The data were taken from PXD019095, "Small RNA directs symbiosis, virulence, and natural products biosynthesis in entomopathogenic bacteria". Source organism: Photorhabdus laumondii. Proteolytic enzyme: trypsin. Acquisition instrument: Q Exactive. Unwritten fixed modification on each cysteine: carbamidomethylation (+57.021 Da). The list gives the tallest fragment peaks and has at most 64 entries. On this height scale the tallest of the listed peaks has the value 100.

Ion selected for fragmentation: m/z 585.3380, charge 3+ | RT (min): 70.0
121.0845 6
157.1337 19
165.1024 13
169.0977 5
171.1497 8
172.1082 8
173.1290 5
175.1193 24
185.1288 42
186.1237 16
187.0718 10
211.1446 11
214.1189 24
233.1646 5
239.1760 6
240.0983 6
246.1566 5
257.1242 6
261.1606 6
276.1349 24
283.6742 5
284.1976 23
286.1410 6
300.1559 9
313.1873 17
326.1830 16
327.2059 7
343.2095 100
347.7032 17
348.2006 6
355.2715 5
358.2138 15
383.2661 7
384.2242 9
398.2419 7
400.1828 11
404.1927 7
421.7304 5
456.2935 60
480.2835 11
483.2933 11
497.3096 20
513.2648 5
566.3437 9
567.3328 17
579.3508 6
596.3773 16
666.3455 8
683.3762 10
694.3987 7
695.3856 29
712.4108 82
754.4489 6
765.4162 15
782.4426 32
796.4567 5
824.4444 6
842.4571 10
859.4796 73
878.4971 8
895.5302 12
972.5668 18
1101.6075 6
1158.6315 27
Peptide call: IAVVNVGEIFQQLPAR 99%
PTMs: none
Theoretical neutral mass: 1752.9887 Da
Precursor error: +2.0 ppm
Matched intensity: 82%
Backbone bonds with an ion: 13 of 15
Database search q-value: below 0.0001
Species: Photorhabdus laumondii
Measured neutral mass: 1752.992 Da
Order not fixed by the main ion series: I1-A2
Fragment ions: y3 at 343.2095, y6 at 712.4108, y7 at 859.4796, y4 at 456.2935, b2 at 185.1288, b8 at 782.4426, y6-NH3 at 695.3856, y10 at 1158.6315, internal FQ at 276.1349, y1 at 175.1193, internal VN at 214.1189, b3 at 284.1976, b5 at 497.3096, a2 at 157.1337, y8 at 972.5668, internal VVN at 313.1873, y3-NH3 at 326.1830, internal VN-CO at 186.1237, b6 at 596.3773, b8-NH3 at 765.4162, b9 at 895.5302, b5-NH3 at 480.2835, internal LP at 211.1446, internal NVGE at 400.1828, internal GE at 187.0718, y7-NH3 at 842.4571, internal GEI at 300.1559, internal AVVN at 384.2242, y3++ at 172.1082, b9-NH3 at 878.4971, b4 at 383.2661, internal FQQ at 404.1927, internal QQ at 257.1242, y9 at 1101.6075, a8 at 754.4489, internal IF at 261.1606, internal VGE at 286.1410, a4 at 355.2715, internal IF-CO at 233.1646, y7-NH3++ at 421.7304, y2 at 246.1566, internal PA at 169.0977